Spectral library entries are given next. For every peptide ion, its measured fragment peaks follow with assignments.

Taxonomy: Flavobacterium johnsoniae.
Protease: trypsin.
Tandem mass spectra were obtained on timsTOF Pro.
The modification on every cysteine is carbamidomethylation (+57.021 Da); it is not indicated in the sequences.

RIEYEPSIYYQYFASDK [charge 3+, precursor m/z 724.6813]
MZ:252.134; height:51
MZ:262.138; height:55; ion:y2
MZ:284.140; height:143; ion:y5²⁺
MZ:295.121; height:58
MZ:295.157; height:76
MZ:299.136; height:94
MZ:312.141; height:75
MZ:328.137; height:66
MZ:349.174; height:78; ion:y3
MZ:425.226; height:116
MZ:438.211; height:87; ion:b7²⁺
MZ:455.194; height:107; ion:internal YYQ
MZ:472.255; height:86
MZ:472.730; height:83
MZ:485.756; height:194; ion:b8-H2O²⁺
MZ:493.205; height:63
MZ:494.750; height:60; ion:b8²⁺
MZ:511.737; height:100
MZ:527.281; height:58
MZ:538.224; height:53
MZ:567.275; height:306; ion:y5
MZ:571.284; height:67
MZ:572.401; height:53
MZ:576.796; height:85
MZ:585.235; height:76
MZ:585.270; height:73
MZ:646.303; height:72
MZ:663.352; height:78
MZ:685.386; height:72
MZ:691.341; height:658; ion:b5
MZ:693.344; height:120
MZ:695.359; height:65
MZ:714.319; height:72
MZ:726.807; height:62
MZ:727.016; height:132
MZ:730.339; height:804; ion:y6
MZ:730.358; height:134
MZ:741.860; height:92
MZ:743.358; height:80
MZ:758.379; height:68
MZ:761.391; height:53
MZ:840.392; height:125; ion:y7-H2O
MZ:840.400; height:58
MZ:841.366; height:150; ion:y7-NH3
MZ:845.420; height:69
MZ:857.412; height:999; ion:b7-H2O
MZ:860.424; height:71
MZ:861.407; height:54
MZ:875.429; height:402; ion:b7
MZ:876.432; height:566
MZ:877.399; height:78
MZ:960.519; height:299; ion:a8
MZ:986.421; height:75
MZ:988.506; height:957; ion:b8
MZ:998.519; height:72
MZ:1021.465; height:644; ion:y8
MZ:1021.503; height:83
MZ:1022.433; height:75
MZ:1039.496; height:62
MZ:1046.443; height:110
MZ:1083.564; height:58
MZ:1134.550; height:56; ion:b9-NH3
MZ:1151.574; height:174; ion:b9
MZ:1184.528; height:437; ion:y9
Match confidence: 99%

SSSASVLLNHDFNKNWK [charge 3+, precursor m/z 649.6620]
MZ:238.115; height:47
MZ:245.091; height:37
MZ:327.167; height:55
MZ:335.150; height:43
MZ:378.182; height:51
MZ:403.160; height:46
MZ:412.181; height:42
MZ:413.236; height:38
MZ:420.168; height:62; ion:b5
MZ:433.257; height:36
MZ:447.239; height:53; ion:y3
MZ:449.247; height:59
MZ:455.267; height:37
MZ:465.203; height:42
MZ:466.273; height:42
MZ:483.745; height:54
MZ:522.605; height:57
MZ:536.568; height:46
MZ:545.778; height:38
MZ:571.284; height:40
MZ:575.329; height:42; ion:y4
MZ:579.957; height:45
MZ:585.637; height:261
MZ:586.302; height:159
MZ:591.985; height:50
MZ:594.315; height:46
MZ:602.982; height:39
MZ:618.305; height:47
MZ:620.654; height:41; ion:y16³⁺
MZ:621.333; height:63
MZ:637.658; height:56
MZ:637.977; height:43
MZ:639.950; height:46
MZ:641.847; height:43
MZ:658.325; height:249; ion:y10²⁺
MZ:658.835; height:39
MZ:690.378; height:37
MZ:712.855; height:37
MZ:719.878; height:42
MZ:721.357; height:37
MZ:735.375; height:39
MZ:764.902; height:56
MZ:766.411; height:47
MZ:799.409; height:37; ion:y13-NH3²⁺
MZ:800.914; height:38
MZ:809.425; height:238
MZ:835.417; height:47
MZ:836.436; height:59; ion:y6
MZ:839.918; height:43
MZ:843.442; height:264; ion:y14²⁺
MZ:852.360; height:47
MZ:886.927; height:71
MZ:930.473; height:89; ion:y16²⁺
MZ:1185.542; height:42; ion:y9-NH3
MZ:1204.570; height:63
MZ:1316.649; height:53
MZ:1428.733; height:734; ion:y11
MZ:1527.801; height:260; ion:y12
MZ:1614.835; height:684; ion:y13
MZ:1685.872; height:482; ion:y14
MZ:1754.895; height:460; ion:y15-H2O
MZ:1772.904; height:999; ion:y15
MZ:1928.963; height:304
MZ:1946.971; height:245; ion:parent
Match confidence: 99%

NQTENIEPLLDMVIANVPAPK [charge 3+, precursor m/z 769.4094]
MZ:239.113; height:30
MZ:244.162; height:28; ion:y2
MZ:252.134; height:30
MZ:285.153; height:50; ion:internal ANV
MZ:299.172; height:42; ion:internal IAN
MZ:315.201; height:35; ion:y3
MZ:316.200; height:27
MZ:340.187; height:28; ion:y7-NH3²⁺
MZ:357.178; height:47; ion:internal ENI
MZ:357.535; height:28
MZ:360.157; height:38; ion:internal LDM
MZ:372.152; height:27
MZ:412.255; height:267; ion:y4
MZ:432.275; height:28
MZ:439.254; height:381; ion:internal PLLD
MZ:459.232; height:27
MZ:463.714; height:116
MZ:468.234; height:30
MZ:511.327; height:67; ion:y5
MZ:520.251; height:52
MZ:523.253; height:31
MZ:567.207; height:30
MZ:567.728; height:40
MZ:568.303; height:101
MZ:570.213; height:35; ion:b5-NH3
MZ:572.299; height:27
MZ:578.273; height:28
MZ:587.234; height:49; ion:b5
MZ:611.845; height:33
MZ:625.365; height:153; ion:y6
MZ:663.338; height:35
MZ:676.502; height:37
MZ:678.318; height:44
MZ:683.306; height:77; ion:b6-NH3
MZ:691.827; height:33
MZ:696.402; height:540; ion:y7
MZ:700.322; height:204; ion:b6
MZ:700.346; height:29
MZ:717.361; height:33
MZ:739.428; height:70; ion:y14²⁺
MZ:744.383; height:41
MZ:795.433; height:31; ion:y15-NH3²⁺
MZ:801.372; height:29; ion:a7
MZ:809.487; height:999; ion:y8
MZ:811.361; height:42; ion:b7-H2O
MZ:812.348; height:41; ion:b7-NH3
MZ:815.346; height:35
MZ:829.368; height:406; ion:b7
MZ:830.350; height:35
MZ:839.404; height:30
MZ:908.555; height:181; ion:y9
MZ:1022.486; height:36; ion:b9-NH3
MZ:1024.550; height:28
MZ:1025.531; height:32
MZ:1034.529; height:28
MZ:1039.492; height:79; ion:b9
MZ:1039.601; height:48; ion:y10
MZ:1049.994; height:39
MZ:1066.598; height:36
MZ:1154.615; height:78; ion:y11
MZ:1155.637; height:54
MZ:1267.615; height:151; ion:b11
MZ:1399.704; height:27
MZ:1497.717; height:151; ion:b13
Match confidence: 99%

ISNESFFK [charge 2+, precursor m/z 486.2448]
MZ:276.171; height:121; ion:y2-H2O
MZ:294.178; height:98; ion:y2
MZ:346.136; height:60
MZ:349.183; height:184
MZ:374.275; height:103
MZ:413.185; height:114
MZ:433.336; height:66
MZ:441.260; height:63
MZ:443.198; height:101
MZ:477.241; height:101; ion:parent-H2O²⁺
MZ:489.295; height:58
MZ:512.170; height:45
MZ:528.263; height:98
MZ:528.284; height:313; ion:y4
MZ:547.210; height:69
MZ:565.214; height:79
MZ:616.338; height:147
MZ:632.375; height:73
MZ:653.372; height:112
MZ:677.260; height:60
MZ:694.370; height:51
MZ:694.391; height:127
MZ:713.300; height:43
MZ:771.370; height:544; ion:y6
MZ:772.359; height:96
MZ:773.383; height:152
MZ:774.433; height:63
MZ:786.363; height:61
MZ:817.419; height:78
MZ:840.396; height:84; ion:y7-H2O
MZ:841.383; height:111; ion:y7-NH3
MZ:858.399; height:999; ion:y7
MZ:861.491; height:65
Match confidence: 98%

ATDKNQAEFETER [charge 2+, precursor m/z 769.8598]
MZ:405.212; height:14; ion:y3
MZ:658.313; height:18; ion:b6
MZ:681.323; height:21; ion:y5
MZ:683.815; height:11; ion:y11²⁺
MZ:752.343; height:11
MZ:760.855; height:36; ion:parent-H2O²⁺
MZ:761.338; height:17; ion:parent-NH3²⁺
MZ:810.369; height:29; ion:y6
MZ:881.400; height:37; ion:y7
MZ:1009.462; height:28; ion:y8
MZ:1123.501; height:53; ion:y9
MZ:1252.597; height:15
MZ:1467.660; height:21; ion:y12
MZ:1521.700; height:49
MZ:1538.711; height:999; ion:parent
Match confidence: 99%